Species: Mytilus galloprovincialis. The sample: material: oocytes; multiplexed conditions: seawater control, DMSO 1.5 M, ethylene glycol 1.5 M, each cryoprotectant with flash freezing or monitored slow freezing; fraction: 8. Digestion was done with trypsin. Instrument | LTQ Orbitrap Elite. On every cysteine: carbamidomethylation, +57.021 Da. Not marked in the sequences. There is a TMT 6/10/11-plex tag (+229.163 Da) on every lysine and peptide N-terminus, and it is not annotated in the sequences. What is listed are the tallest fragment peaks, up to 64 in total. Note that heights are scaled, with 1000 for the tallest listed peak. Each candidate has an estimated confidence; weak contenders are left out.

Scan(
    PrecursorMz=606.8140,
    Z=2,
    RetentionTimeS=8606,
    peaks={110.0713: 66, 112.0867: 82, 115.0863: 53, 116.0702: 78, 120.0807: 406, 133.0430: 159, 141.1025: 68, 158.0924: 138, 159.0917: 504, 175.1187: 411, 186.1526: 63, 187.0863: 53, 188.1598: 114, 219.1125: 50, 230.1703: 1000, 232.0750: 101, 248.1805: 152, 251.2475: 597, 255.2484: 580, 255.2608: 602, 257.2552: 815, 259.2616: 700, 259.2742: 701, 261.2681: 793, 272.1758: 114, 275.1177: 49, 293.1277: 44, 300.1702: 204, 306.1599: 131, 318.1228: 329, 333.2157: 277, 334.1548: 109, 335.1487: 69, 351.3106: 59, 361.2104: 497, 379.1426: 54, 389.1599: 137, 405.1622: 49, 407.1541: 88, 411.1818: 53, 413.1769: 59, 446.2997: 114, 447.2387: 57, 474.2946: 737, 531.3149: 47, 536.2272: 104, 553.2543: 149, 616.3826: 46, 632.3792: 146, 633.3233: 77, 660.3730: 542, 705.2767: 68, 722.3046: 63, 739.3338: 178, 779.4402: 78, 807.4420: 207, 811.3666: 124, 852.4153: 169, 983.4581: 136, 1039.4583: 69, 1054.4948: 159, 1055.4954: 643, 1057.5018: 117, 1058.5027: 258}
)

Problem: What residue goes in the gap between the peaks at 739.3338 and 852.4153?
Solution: The gap comes to 113.0815. The residue that fits is leucine or isoleucine (L/I), residue mass 113.0841.

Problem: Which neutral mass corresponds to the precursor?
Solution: 1211.613 Da, calculated as (m/z − 1.00728) × 2.

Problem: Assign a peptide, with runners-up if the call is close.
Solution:
1. MLWFACR (99%)

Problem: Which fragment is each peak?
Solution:
- y1 +R, 175.1187
- y2 +C, 335.1487
- y4 +FA, 553.2543
- y5 +W, 739.3338
- y6 +L, 852.4153
- b1 +M, 361.2104
- b2 +L, 474.2946
- b3 +W, 660.3730
- b4 +F, 807.4420
- y1-NH3, 158.0924
- y2-NH3, 318.1228
- y3-NH3, 389.1599
- y4-NH3, 536.2272
- y5-NH3, 722.3046
- a1, 333.2157
- a2, 446.2997
- a3, 632.3792
- internal FAC, 379.1426
- internal LWF, 447.2387
- imm(R-NH3), 112.0867
- imm(F), 120.0807
- imm(C(cam)), 133.0430
- imm(W), 159.0917
- cleaved tag, 230.1703

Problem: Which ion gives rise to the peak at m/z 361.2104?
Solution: The ion observed at m/z 361.2104 is b1. It represents the first residue (M), charge 1+.